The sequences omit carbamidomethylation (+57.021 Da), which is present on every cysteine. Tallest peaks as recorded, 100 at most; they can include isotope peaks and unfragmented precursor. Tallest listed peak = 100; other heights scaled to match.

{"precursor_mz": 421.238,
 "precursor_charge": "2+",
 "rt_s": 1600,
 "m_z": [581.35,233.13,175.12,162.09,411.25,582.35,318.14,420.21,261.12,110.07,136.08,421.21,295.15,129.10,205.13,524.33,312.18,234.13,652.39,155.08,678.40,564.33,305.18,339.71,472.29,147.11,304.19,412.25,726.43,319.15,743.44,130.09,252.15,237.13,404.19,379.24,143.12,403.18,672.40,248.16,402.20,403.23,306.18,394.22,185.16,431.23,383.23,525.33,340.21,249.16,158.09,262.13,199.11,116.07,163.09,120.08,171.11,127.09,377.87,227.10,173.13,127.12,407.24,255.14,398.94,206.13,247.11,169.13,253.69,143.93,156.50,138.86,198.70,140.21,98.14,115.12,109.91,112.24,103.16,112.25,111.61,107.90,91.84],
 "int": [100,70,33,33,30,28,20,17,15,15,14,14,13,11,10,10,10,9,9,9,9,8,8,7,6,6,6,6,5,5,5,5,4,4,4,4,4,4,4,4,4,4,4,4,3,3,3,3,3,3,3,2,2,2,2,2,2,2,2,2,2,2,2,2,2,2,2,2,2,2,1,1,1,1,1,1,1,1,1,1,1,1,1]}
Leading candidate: (+26)-YAGIVHR
P(correct): 0.70
Also possible: something unlisted (confidence 0.30)
Precursor neutral mass: 840.461 Da
Ion assignments: 110.07 is immonium H, 136.08 is immonium Y, 143.12 is internal-GI-CO, 158.09 is y1-NH3, 162.09 is a1, 163.09 is a1 isotope, 171.11 is internal-GI, 175.12 is y1, 233.13 is a2, 234.13 is a2 isotope, 237.13 is internal-VH, 261.12 is b2, 262.13 is b2 isotope, 295.15 is y2-NH3, 312.18 is y2, 318.14 is b3, 319.15 is b3 isotope, 394.22 is y3-NH3, 403.23 is a4, 407.24 is internal-GIVH, 411.25 is y3, 412.25 is y3 isotope, 431.23 is b4, 524.33 is y4, 525.33 is y4 isotope, 564.33 is y5-NH3, 581.35 is y5, 582.35 is y5 isotope, 652.39 is y6

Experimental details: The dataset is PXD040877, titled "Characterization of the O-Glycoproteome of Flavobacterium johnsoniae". Taxonomy: Flavobacterium johnsoniae UW101. Sample details: strain: UW101; extract: SDS-PAGE gel bands, trypsin digest. Enzyme used for proteolysis: trypsin. Instrument for these spectra: Orbitrap Fusion Lumos.